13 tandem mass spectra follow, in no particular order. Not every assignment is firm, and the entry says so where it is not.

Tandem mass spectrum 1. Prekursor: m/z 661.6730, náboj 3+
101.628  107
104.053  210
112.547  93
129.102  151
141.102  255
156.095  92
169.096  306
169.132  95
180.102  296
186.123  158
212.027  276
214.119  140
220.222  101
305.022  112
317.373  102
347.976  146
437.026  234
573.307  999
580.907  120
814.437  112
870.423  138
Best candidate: NVTQGEQIPAMAAVPPTMK
How sure: tentative
Other candidates: none
Fragment assignments:
101.628  107 "n/a"
104.053  210 "Imm-M"
112.547  93 "n/a"
129.102  151 "y1-18"
141.102  255 "internal-PA-28"
156.095  92 "n/a"
169.096  306 "internal-PA"
169.132  95 "n/a"
180.102  296 "n/a"
186.123  158 "a2"
212.027  276 "n/a"
214.119  140 "b2"
220.222  101 "n/a"
305.022  112 "n/a"
317.373  102 "n/a"
347.976  146 "n/a"
437.026  234 "n/a"
573.307  999 "y5"
580.907  120 "n/a"
814.437  112 "y8"
870.423  138 "b8"

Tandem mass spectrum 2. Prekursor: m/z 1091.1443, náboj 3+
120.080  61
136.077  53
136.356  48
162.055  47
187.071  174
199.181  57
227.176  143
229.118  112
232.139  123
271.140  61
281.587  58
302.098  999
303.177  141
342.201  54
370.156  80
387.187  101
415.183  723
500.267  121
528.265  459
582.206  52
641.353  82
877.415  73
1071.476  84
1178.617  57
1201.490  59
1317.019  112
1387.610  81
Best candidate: DADLLISEC[+71.0371]NFYADQDGTSAGHMNSLEAGR
How sure: good
Other candidates: none
From protein: Probable metallo-hydrolase YhfI (yhfI, O07607)
Position in protein: 168-197
Fragment assignments:
120.080  61 "Imm-F"
136.077  53 "Imm-Y"
136.356  48 "n/a"
162.055  47 "n/a"
187.071  174 "b2"
199.181  57 "internal-LL-28"
227.176  143 "internal-LL"
229.118  112 "internal-DL"
232.139  123 "y2"
271.140  61 "n/a"
281.587  58 "n/a"
302.098  999 "b3"
303.177  141 "y3"
342.201  54 "internal-DLL"
370.156  80 "n/a"
387.187  101 "a4"
415.183  723 "b4"
500.267  121 "n/a"
528.265  459 "b5"
582.206  52 "n/a"
641.353  82 "b6"
877.415  73 "y8"
1071.476  84 "n/a"
1178.617  57 "n/a"
1201.490  59 "n/a"
1317.019  112 "n/a"
1387.610  81 "n/a"

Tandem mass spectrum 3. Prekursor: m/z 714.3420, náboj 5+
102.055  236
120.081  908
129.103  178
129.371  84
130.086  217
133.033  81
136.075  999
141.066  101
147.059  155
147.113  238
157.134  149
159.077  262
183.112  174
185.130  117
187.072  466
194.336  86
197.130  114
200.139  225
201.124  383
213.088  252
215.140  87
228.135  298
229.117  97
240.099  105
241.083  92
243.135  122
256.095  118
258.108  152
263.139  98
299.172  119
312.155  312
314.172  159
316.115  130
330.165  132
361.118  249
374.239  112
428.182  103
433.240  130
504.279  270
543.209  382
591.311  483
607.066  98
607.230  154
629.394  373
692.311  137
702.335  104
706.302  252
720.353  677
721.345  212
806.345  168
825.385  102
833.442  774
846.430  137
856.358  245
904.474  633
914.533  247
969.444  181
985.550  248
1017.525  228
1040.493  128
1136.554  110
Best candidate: GEEQYVFADC[+71.0371]AINIAPDSQDLAEIAIESANTAK
How sure: good
Other candidates: none
From protein: Phosphate acetyltransferase (pta, P39646)
Position in protein: 158-190
Fragment assignments:
102.055  236 "Imm-E"
120.081  908 "Imm-F"
129.103  178 "y1-18"
129.371  84 "n/a"
130.086  217 "y1-17"
133.033  81 "n/a"
136.075  999 "Imm-Y"
141.066  101 "n/a"
147.059  155 "n/a"
147.113  238 "y1"
157.134  149 "internal-AI-28"
159.077  262 "a2"
183.112  174 "n/a"
185.130  117 "internal-AI"
187.072  466 "b2"
194.336  86 "n/a"
197.130  114 "n/a"
200.139  225 "y2-18"
201.124  383 "y2-17"
213.088  252 "internal-PD"
215.140  87 "internal-EI-28"
228.135  298 "internal-IN"
229.117  97 "internal-DL"
240.099  105 "internal-EQ-18"
241.083  92 "n/a"
243.135  122 "internal-EI"
256.095  118 "n/a"
258.108  152 "internal-EQ"
263.139  98 "internal-YV"
299.172  119 "internal-AIN"
312.155  312 "internal-IES-18"
314.172  159 "internal-LAE"
316.115  130 "b3"
330.165  132 "internal-IES"
361.118  249 "internal-ADC[+71.0371]"
374.239  112 "n/a"
428.182  103 "n/a"
433.240  130 "y4"
504.279  270 "y5"
543.209  382 "internal-PDSQD"
591.311  483 "y6"
607.066  98 "n/a"
607.230  154 "b5"
629.394  373 "n/a"
692.311  137 "n/a"
702.335  104 "y7-18"
706.302  252 "b6"
720.353  677 "y7"
721.345  212 "n/a"
806.345  168 "n/a"
825.385  102 "n/a"
833.442  774 "y8"
846.430  137 "n/a"
856.358  245 "n/a"
904.474  633 "y9"
914.533  247 "n/a"
969.444  181 "n/a"
985.550  248 "n/a"
1017.525  228 "n/a"
1040.493  128 "n/a"
1136.554  110 "n/a"

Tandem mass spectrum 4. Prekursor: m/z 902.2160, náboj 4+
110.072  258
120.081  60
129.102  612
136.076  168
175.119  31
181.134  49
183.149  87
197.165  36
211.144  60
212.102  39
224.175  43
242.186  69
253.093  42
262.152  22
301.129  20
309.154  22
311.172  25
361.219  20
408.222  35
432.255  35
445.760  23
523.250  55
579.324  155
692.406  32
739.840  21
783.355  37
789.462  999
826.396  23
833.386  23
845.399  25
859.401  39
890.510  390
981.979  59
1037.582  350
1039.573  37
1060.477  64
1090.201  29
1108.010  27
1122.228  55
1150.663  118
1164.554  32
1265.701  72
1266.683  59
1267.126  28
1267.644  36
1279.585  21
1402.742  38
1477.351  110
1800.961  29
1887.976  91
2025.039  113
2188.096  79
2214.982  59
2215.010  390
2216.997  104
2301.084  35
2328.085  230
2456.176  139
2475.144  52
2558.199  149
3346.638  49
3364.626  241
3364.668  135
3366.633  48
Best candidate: KLPPNVDFYSASVYHSLGIDHDLFTPIFAVSR
How sure: firm
Other candidates: none
From protein: Citrate synthase 2 (citZ, P39120)
Position in protein: 302-333
Stretches of unproven order: K1-L2, P3-V13, L17-D20
Fragment assignments:
110.072  258 "Imm-H"
120.081  60 "Imm-F"
129.102  612 "n/a"
136.076  168 "Imm-Y"
175.119  31 "y1"
181.134  49 "n/a"
183.149  87 "internal-LP-28"
197.165  36 "n/a"
211.144  60 "internal-LP"
212.102  39 "internal-PN"
224.175  43 "b2-18"
242.186  69 "b2"
253.093  42 "internal-DH"
262.152  22 "y2"
301.129  20 "internal-YH"
309.154  22 "internal-PPN"
311.172  25 "internal-PNV"
361.219  20 "y3"
408.222  35 "internal-PPNV"
432.255  35 "y4"
445.760  23 "y8^2"
523.250  55 "internal-PPNVD"
579.324  155 "y5"
692.406  32 "y6"
739.840  21 "n/a"
783.355  37 "n/a"
789.462  999 "y7"
826.396  23 "n/a"
833.386  23 "n/a"
845.399  25 "n/a"
859.401  39 "n/a"
890.510  390 "y8"
981.979  59 "n/a"
1037.582  350 "y9"
1039.573  37 "n/a"
1060.477  64 "n/a"
1090.201  29 "n/a"
1108.010  27 "n/a"
1122.228  55 "y30^3"
1150.663  118 "y10"
1164.554  32 "n/a"
1265.701  72 "y11"
1266.683  59 "n/a"
1267.126  28 "n/a"
1267.644  36 "n/a"
1279.585  21 "n/a"
1402.742  38 "y12"
1477.351  110 "n/a"
1800.961  29 "y16"
1887.976  91 "y17"
2025.039  113 "y18"
2188.096  79 "y19"
2214.982  59 "n/a"
2215.010  390 "n/a"
2216.997  104 "n/a"
2301.084  35 "n/a"
2328.085  230 "n/a"
2456.176  139 "b22"
2475.144  52 "n/a"
2558.199  149 "n/a"
3346.638  49 "y30-18"
3364.626  241 "n/a"
3364.668  135 "y30"
3366.633  48 "n/a"

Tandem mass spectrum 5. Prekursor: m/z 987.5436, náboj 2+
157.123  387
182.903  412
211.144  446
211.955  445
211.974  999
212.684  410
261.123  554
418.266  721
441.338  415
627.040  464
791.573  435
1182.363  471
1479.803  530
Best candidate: IPYVEDIGTINEVISLAK
How sure: tentative
Other candidates: none
Fragment assignments:
157.123  387 "n/a"
182.903  412 "n/a"
211.144  446 "b2"
211.955  445 "n/a"
211.974  999 "n/a"
212.684  410 "n/a"
261.123  554 "n/a"
418.266  721 "y4"
441.338  415 "n/a"
627.040  464 "n/a"
791.573  435 "n/a"
1182.363  471 "n/a"
1479.803  530 "n/a"

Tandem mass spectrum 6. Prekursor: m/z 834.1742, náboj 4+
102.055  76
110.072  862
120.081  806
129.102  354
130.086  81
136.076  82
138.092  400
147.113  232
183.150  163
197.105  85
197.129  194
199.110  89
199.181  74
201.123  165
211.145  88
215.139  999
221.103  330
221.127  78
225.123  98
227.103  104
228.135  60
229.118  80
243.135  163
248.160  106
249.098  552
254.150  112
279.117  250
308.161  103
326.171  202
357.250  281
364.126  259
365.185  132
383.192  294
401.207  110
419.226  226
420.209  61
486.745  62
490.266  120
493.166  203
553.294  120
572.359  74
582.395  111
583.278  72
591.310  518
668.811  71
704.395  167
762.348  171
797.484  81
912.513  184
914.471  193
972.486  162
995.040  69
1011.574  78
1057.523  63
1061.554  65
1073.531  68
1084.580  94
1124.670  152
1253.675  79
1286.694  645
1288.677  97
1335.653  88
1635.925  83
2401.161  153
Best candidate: (pyro)-QHDELRPITFDLDFISHPEGSVLITAGNTK
How sure: firm
Other candidates: none
From protein: Ribonuclease PH (rph, P28619)
Position in protein: 7-36
Stretches of unproven order: Q1-H2, L5-R6, P7-I8, L12-H17, P18-L23, G27-N28
Fragment assignments:
102.055  76 "Imm-E"
110.072  862 "Imm-H"
120.081  806 "Imm-F"
129.102  354 "y1-18"
130.086  81 "y1-17"
136.076  82 "n/a"
138.092  400 "n/a"
147.113  232 "y1"
183.150  163 "internal-PI-28"
197.105  85 "n/a"
197.129  194 "internal-IT-18"
199.110  89 "n/a"
199.181  74 "n/a"
201.123  165 "internal-IS"
211.145  88 "internal-PI"
215.139  999 "internal-IT"
221.103  330 "a2"
221.127  78 "n/a"
225.123  98 "internal-EL-18"
227.103  104 "internal-PE"
228.135  60 "n/a"
229.118  80 "internal-DL"
243.135  163 "internal-EL"
248.160  106 "y2"
249.098  552 "b2"
254.150  112 "n/a"
279.117  250 "n/a"
308.161  103 "n/a"
326.171  202 "n/a"
357.250  281 "n/a"
364.126  259 "b3"
365.185  132 "n/a"
383.192  294 "n/a"
401.207  110 "y4-18"
419.226  226 "y4"
420.209  61 "n/a"
486.745  62 "b8^2"
490.266  120 "y5"
493.166  203 "b4"
553.294  120 "n/a"
572.359  74 "n/a"
582.395  111 "n/a"
583.278  72 "n/a"
591.310  518 "y6"
668.811  71 "n/a"
704.395  167 "y7"
762.348  171 "b6"
797.484  81 "n/a"
912.513  184 "n/a"
914.471  193 "n/a"
972.486  162 "b8"
995.040  69 "n/a"
1011.574  78 "n/a"
1057.523  63 "y20^2"
1061.554  65 "n/a"
1073.531  68 "b9"
1084.580  94 "n/a"
1124.670  152 "n/a"
1253.675  79 "n/a"
1286.694  645 "y13"
1288.677  97 "n/a"
1335.653  88 "b11"
1635.925  83 "n/a"
2401.161  153 "n/a"

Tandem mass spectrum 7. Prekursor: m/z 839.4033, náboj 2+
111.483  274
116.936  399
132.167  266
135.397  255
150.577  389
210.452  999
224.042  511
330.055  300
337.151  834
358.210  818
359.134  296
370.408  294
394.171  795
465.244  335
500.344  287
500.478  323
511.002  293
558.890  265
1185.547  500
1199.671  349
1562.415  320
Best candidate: (pyro)-QPQGVNQQSAGNQPNK
How sure: good
Other candidates: none
From protein: Translation initiation factor IF-2 (infB, P17889)
Position in protein: 70-85
Stretches of unproven order: Q1-Q3, N6-Q13, P14-K16
Fragment assignments:
111.483  274 "n/a"
116.936  399 "n/a"
132.167  266 "n/a"
135.397  255 "n/a"
150.577  389 "n/a"
210.452  999 "n/a"
224.042  511 "n/a"
330.055  300 "n/a"
337.151  834 "b3"
358.210  818 "y3"
359.134  296 "n/a"
370.408  294 "n/a"
394.171  795 "b4"
465.244  335 "n/a"
500.344  287 "n/a"
500.478  323 "n/a"
511.002  293 "n/a"
558.890  265 "n/a"
1185.547  500 "y11"
1199.671  349 "n/a"
1562.415  320 "n/a"

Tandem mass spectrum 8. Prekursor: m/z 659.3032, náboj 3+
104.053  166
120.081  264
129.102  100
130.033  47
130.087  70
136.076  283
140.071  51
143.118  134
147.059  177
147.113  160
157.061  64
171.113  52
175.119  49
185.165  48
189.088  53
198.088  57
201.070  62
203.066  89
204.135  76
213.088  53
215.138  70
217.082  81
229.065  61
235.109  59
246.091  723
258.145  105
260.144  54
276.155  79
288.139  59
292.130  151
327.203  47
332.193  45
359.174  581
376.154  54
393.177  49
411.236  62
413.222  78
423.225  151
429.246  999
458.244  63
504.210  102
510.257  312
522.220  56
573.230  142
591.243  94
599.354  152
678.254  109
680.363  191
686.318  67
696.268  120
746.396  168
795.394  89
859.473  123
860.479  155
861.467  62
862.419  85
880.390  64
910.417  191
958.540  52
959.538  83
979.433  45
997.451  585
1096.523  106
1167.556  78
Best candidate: ETYQC[+71.0371]LAVSDDGLSFEK
How sure: good
Other candidates: none
From protein: Sucrose-6-phosphate hydrolase (sacA, P07819)
Position in protein: 129-145
Fragment assignments:
104.053  166 "n/a"
120.081  264 "Imm-F"
129.102  100 "y1-18"
130.033  47 "n/a"
130.087  70 "y1-17"
136.076  283 "Imm-Y"
140.071  51 "n/a"
143.118  134 "n/a"
147.059  177 "n/a"
147.113  160 "y1"
157.061  64 "n/a"
171.113  52 "n/a"
175.119  49 "n/a"
185.165  48 "n/a"
189.088  53 "n/a"
198.088  57 "n/a"
201.070  62 "n/a"
203.066  89 "n/a"
204.135  76 "n/a"
213.088  53 "b2-18"
215.138  70 "n/a"
217.082  81 "n/a"
229.065  61 "n/a"
235.109  59 "n/a"
246.091  723 "n/a"
258.145  105 "y2-18"
260.144  54 "n/a"
276.155  79 "y2"
288.139  59 "n/a"
292.130  151 "n/a"
327.203  47 "n/a"
332.193  45 "n/a"
359.174  581 "internal-C[+71.0371]LA"
376.154  54 "b3-18"
393.177  49 "internal-TYQ"
411.236  62 "n/a"
413.222  78 "n/a"
423.225  151 "y3"
429.246  999 "n/a"
458.244  63 "internal-C[+71.0371]LAV"
504.210  102 "b4-18"
510.257  312 "y4"
522.220  56 "b4"
573.230  142 "n/a"
591.243  94 "n/a"
599.354  152 "n/a"
678.254  109 "b5-18"
680.363  191 "y6"
686.318  67 "n/a"
696.268  120 "b5"
746.396  168 "n/a"
795.394  89 "y7"
859.473  123 "n/a"
860.479  155 "n/a"
861.467  62 "n/a"
862.419  85 "n/a"
880.390  64 "b7"
910.417  191 "y8"
958.540  52 "n/a"
959.538  83 "n/a"
979.433  45 "y9-18"
997.451  585 "y9"
1096.523  106 "y10"
1167.556  78 "y11"

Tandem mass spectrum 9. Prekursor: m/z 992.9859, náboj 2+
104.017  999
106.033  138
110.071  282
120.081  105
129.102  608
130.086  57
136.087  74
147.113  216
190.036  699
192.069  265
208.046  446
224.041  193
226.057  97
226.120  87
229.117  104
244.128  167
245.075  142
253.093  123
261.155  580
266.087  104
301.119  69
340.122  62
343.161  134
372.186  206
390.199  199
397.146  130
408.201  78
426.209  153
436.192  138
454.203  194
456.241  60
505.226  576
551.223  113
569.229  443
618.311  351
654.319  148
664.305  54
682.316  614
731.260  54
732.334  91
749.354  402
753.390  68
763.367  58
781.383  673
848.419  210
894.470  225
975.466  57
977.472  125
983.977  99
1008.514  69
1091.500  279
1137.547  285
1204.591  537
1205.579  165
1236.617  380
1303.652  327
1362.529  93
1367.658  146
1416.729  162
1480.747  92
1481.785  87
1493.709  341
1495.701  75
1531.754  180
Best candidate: ATGSHDLVLNEVMLDENK
How sure: firm
Other candidates: none
From protein: Putative acyl-CoA dehydrogenase YdbM (ydbM, P96608)
Position in protein: 205-222
Stretches of unproven order: A1-H5
Fragment assignments:
104.017  999 "n/a"
106.033  138 "n/a"
110.071  282 "Imm-H"
120.081  105 "n/a"
129.102  608 "y1-18"
130.086  57 "y1-17"
136.087  74 "n/a"
147.113  216 "y1"
190.036  699 "n/a"
192.069  265 "n/a"
208.046  446 "n/a"
224.041  193 "n/a"
226.057  97 "n/a"
226.120  87 "n/a"
229.117  104 "internal-DL"
244.128  167 "y2-17"
245.075  142 "internal-DE"
253.093  123 "internal-HD"
261.155  580 "y2"
266.087  104 "n/a"
301.119  69 "n/a"
340.122  62 "internal-SHD"
343.161  134 "internal-NEV"
372.186  206 "y3-18"
390.199  199 "y3"
397.146  130 "internal-GSHD"
408.201  78 "n/a"
426.209  153 "a5"
436.192  138 "b5-18"
454.203  194 "b5"
456.241  60 "internal-VLNE"
505.226  576 "y4"
551.223  113 "b6-18"
569.229  443 "b6"
618.311  351 "y5"
654.319  148 "a7"
664.305  54 "b7-18"
682.316  614 "b7"
731.260  54 "n/a"
732.334  91 "y6-17"
749.354  402 "y6"
753.390  68 "a8"
763.367  58 "b8-18"
781.383  673 "b8"
848.419  210 "y7"
894.470  225 "b9"
975.466  57 "n/a"
977.472  125 "y8"
983.977  99 "precursor-18^2"
1008.514  69 "b10"
1091.500  279 "y9"
1137.547  285 "b11"
1204.591  537 "y10"
1205.579  165 "n/a"
1236.617  380 "b12"
1303.652  327 "y11"
1362.529  93 "n/a"
1367.658  146 "b13"
1416.729  162 "y12"
1480.747  92 "b14"
1481.785  87 "n/a"
1493.709  341 "n/a"
1495.701  75 "n/a"
1531.754  180 "y13"

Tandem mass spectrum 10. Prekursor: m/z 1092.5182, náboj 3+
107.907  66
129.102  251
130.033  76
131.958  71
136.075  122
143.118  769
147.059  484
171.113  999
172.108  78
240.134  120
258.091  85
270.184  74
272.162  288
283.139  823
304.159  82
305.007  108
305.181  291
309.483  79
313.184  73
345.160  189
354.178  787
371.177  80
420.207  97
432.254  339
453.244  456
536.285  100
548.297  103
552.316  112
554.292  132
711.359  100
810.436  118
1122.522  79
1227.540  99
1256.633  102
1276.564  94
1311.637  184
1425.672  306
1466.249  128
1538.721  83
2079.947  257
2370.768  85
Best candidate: AVTPGQAVVFYDGEEC[+71.0371]LGGGTIDDVYKDGTK
How sure: good
Other candidates: none
From protein: tRNA-specific 2-thiouridylase MnmA (mnmA, O35020)
Position in protein: 337-367
Fragment assignments:
107.907  66 "n/a"
129.102  251 "y1-18"
130.033  76 "n/a"
131.958  71 "n/a"
136.075  122 "Imm-Y"
143.118  769 "a2"
147.059  484 "n/a"
171.113  999 "b2"
172.108  78 "n/a"
240.134  120 "n/a"
258.091  85 "n/a"
270.184  74 "n/a"
272.162  288 "b3"
283.139  823 "internal-PGQ"
304.159  82 "n/a"
305.007  108 "n/a"
305.181  291 "y3"
309.483  79 "n/a"
313.184  73 "n/a"
345.160  189 "internal-C[+71.0371]LG"
354.178  787 "internal-PGQA"
371.177  80 "n/a"
420.207  97 "y4"
432.254  339 "n/a"
453.244  456 "internal-PGQAV"
536.285  100 "b6-18"
548.297  103 "y5"
552.316  112 "internal-PGQAVV"
554.292  132 "b6"
711.359  100 "y6"
810.436  118 "y7"
1122.522  79 "n/a"
1227.540  99 "n/a"
1256.633  102 "n/a"
1276.564  94 "y23^2"
1311.637  184 "y12"
1425.672  306 "y14"
1466.249  128 "n/a"
1538.721  83 "n/a"
2079.947  257 "n/a"
2370.768  85 "n/a"

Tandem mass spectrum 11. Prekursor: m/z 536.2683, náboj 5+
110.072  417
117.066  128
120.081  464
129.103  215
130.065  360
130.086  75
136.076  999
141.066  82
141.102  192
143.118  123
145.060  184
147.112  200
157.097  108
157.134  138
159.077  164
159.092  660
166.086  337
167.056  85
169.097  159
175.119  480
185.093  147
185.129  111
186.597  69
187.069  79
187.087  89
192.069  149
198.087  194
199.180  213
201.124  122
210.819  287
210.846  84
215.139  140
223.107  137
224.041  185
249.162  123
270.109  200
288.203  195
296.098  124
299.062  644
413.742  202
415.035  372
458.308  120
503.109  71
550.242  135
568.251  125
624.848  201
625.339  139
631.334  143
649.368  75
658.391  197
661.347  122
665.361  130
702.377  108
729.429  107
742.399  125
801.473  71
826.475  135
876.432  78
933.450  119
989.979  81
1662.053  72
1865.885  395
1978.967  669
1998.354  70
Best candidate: GSAPSWLLDSYHDERHPAAEGLLR
How sure: good
Other candidates: none
From protein: Uncharacterized aromatic compound monooxygenase YhjG (yhjG, O07561)
Position in protein: 315-338
Stretches of unproven order: G1-S2, A3-L7, D9-D13, E14-H16, A19-E20, G21-L22
Fragment assignments:
110.072  417 "Imm-H"
117.066  128 "a2"
120.081  464 "n/a"
129.103  215 "n/a"
130.065  360 "n/a"
130.086  75 "n/a"
136.076  999 "Imm-Y"
141.066  82 "internal-SA-18"
141.102  192 "internal-AP-28"
143.118  123 "n/a"
145.060  184 "b2"
147.112  200 "n/a"
157.097  108 "internal-PS-28"
157.134  138 "n/a"
159.077  164 "internal-SA"
159.092  660 "Imm-W"
166.086  337 "n/a"
167.056  85 "n/a"
169.097  159 "internal-AP"
175.119  480 "y1"
185.093  147 "internal-PS"
185.129  111 "n/a"
186.597  69 "n/a"
187.069  79 "internal-EG"
187.087  89 "n/a"
192.069  149 "n/a"
198.087  194 "b3-18"
199.180  213 "n/a"
201.124  122 "n/a"
210.819  287 "n/a"
210.846  84 "n/a"
215.139  140 "n/a"
223.107  137 "n/a"
224.041  185 "n/a"
249.162  123 "n/a"
270.109  200 "n/a"
288.203  195 "y2"
296.098  124 "n/a"
299.062  644 "n/a"
413.742  202 "y8^2"
415.035  372 "n/a"
458.308  120 "y4"
503.109  71 "n/a"
550.242  135 "n/a"
568.251  125 "b6-18"
624.848  201 "y11^2"
625.339  139 "n/a"
631.334  143 "n/a"
649.368  75 "n/a"
658.391  197 "y6"
661.347  122 "n/a"
665.361  130 "n/a"
702.377  108 "n/a"
729.429  107 "y7"
742.399  125 "n/a"
801.473  71 "n/a"
826.475  135 "y8"
876.432  78 "n/a"
933.450  119 "y16^2"
989.979  81 "y17^2"
1662.053  72 "n/a"
1865.885  395 "y16"
1978.967  669 "y17"
1998.354  70 "n/a"

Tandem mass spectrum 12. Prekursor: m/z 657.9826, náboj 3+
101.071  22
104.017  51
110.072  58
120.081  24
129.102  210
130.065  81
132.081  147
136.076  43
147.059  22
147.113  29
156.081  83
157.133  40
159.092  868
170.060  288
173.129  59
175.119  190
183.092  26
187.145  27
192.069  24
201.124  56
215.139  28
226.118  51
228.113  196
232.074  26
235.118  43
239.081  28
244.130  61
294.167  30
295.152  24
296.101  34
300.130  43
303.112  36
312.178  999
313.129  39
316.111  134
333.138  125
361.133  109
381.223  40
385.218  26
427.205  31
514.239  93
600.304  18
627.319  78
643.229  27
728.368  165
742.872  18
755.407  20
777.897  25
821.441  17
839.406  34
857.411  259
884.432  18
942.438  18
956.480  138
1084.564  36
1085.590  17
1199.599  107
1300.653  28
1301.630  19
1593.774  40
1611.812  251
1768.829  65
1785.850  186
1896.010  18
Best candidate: WC[+71.0371]GANGIDKVETLSDHR
How sure: good
Other candidates: none
From protein: Thiol peroxidase (tpx, P80864)
Position in protein: 93-109
Fragment assignments:
101.071  22 "n/a"
104.017  51 "n/a"
110.072  58 "Imm-H"
120.081  24 "n/a"
129.102  210 "n/a"
130.065  81 "n/a"
132.081  147 "n/a"
136.076  43 "n/a"
147.059  22 "n/a"
147.113  29 "n/a"
156.081  83 "n/a"
157.133  40 "n/a"
159.092  868 "Imm-W"
170.060  288 "n/a"
173.129  59 "internal-LS-28"
175.119  190 "y1"
183.092  26 "n/a"
187.145  27 "internal-TL-28"
192.069  24 "n/a"
201.124  56 "internal-LS"
215.139  28 "internal-TL"
226.118  51 "n/a"
228.113  196 "n/a"
232.074  26 "internal-C[+71.0371]G"
235.118  43 "n/a"
239.081  28 "n/a"
244.130  61 "internal-DK"
294.167  30 "y2-18"
295.152  24 "y2-17"
296.101  34 "n/a"
300.130  43 "internal-GANG"
303.112  36 "internal-C[+71.0371]GA"
312.178  999 "y2"
313.129  39 "n/a"
316.111  134 "n/a"
333.138  125 "a2"
361.133  109 "b2"
381.223  40 "n/a"
385.218  26 "n/a"
427.205  31 "y3"
514.239  93 "y4"
600.304  18 "y10^2"
627.319  78 "y5"
643.229  27 "b6-17"
728.368  165 "y6"
742.872  18 "n/a"
755.407  20 "n/a"
777.897  25 "y14^2"
821.441  17 "n/a"
839.406  34 "y7-18"
857.411  259 "y7"
884.432  18 "y16-18^2"
942.438  18 "n/a"
956.480  138 "y8"
1084.564  36 "y9"
1085.590  17 "n/a"
1199.599  107 "y10"
1300.653  28 "n/a"
1301.630  19 "n/a"
1593.774  40 "n/a"
1611.812  251 "y15"
1768.829  65 "y16-17"
1785.850  186 "y16"
1896.010  18 "n/a"

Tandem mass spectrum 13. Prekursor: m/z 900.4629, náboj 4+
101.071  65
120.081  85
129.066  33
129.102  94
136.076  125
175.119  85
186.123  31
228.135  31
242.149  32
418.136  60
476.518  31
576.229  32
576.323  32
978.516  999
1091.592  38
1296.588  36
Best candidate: GKLEFLSQDDYVQLVC[+71.0371]DQLEIIPPEMIVHR
How sure: tentative
Other candidates: none
Fragment assignments:
101.071  65 "Imm-Q"
120.081  85 "Imm-F"
129.066  33 "n/a"
129.102  94 "n/a"
136.076  125 "Imm-Y"
175.119  85 "y1"
186.123  31 "b2"
228.135  31 "internal-VQ"
242.149  32 "internal-QL"
418.136  60 "internal-C[+71.0371]DQ"
476.518  31 "n/a"
576.229  32 "n/a"
576.323  32 "n/a"
978.516  999 "y8"
1091.592  38 "y9"
1296.588  36 "b11"

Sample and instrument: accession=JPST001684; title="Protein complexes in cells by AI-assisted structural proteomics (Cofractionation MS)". Organism: Bacillus subtilis subsp. subtilis str. 168. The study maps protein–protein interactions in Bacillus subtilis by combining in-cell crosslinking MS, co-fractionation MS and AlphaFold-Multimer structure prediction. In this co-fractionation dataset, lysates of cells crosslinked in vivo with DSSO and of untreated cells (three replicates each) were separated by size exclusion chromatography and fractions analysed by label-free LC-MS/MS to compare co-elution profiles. The peptides result from digestion with trypsin. The data come from Q Exactive.